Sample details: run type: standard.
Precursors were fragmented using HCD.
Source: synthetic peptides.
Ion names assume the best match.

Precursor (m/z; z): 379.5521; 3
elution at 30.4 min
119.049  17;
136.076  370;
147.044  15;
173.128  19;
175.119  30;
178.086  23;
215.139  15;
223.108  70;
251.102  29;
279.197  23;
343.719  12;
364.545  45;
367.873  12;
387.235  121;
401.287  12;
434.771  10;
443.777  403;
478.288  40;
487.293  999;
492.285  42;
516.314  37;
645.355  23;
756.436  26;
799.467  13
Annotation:
Y immonium	136.076
y1	175.119
a2	223.108
b2	251.102
y4^2	279.197
y5^2	343.719
y6^2	387.235
y3	401.287
y7-18^2	434.771
y7^2	443.777
y8-18^2	478.288
y8^2	487.293
y6-17	756.436
Peptide: YSLSERLIR
Assignment confidence: 99%
Chemical formula: C50H85N15O15 | Error: -0.4 ppm | Matched intensity: 89% | Bonds covered: 7 of 8